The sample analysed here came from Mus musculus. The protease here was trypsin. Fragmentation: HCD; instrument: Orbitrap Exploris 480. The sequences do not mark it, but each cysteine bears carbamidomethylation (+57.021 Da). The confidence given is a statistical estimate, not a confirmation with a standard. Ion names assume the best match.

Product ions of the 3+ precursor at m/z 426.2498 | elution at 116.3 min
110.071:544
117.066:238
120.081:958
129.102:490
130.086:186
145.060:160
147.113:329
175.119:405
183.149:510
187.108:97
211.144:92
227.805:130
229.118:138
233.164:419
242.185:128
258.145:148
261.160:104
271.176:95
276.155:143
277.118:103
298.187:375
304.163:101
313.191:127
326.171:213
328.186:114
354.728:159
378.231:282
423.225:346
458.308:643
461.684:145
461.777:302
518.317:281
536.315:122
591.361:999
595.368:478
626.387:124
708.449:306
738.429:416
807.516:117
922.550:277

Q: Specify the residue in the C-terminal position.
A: R, that is, arginine.

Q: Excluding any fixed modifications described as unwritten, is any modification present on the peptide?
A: No, none to report.

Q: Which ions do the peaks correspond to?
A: 175.119 y(1); 458.308 y(4); 595.368 y(5); 298.187 y(5)^2; 708.449 y(6); 354.728 y(6)^2; 807.516 y(7); 922.550 y(8); 461.777 y(8)^2; 518.317 y(9)^2; 378.231 y(10)^3; 145.060 b(2); 271.176 y(2)-NH3; 117.066 a(2); 326.171 int. PID; 328.186 int. IDV; 110.071 Imm-H

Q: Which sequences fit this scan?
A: GSPIDVLHGLIR, high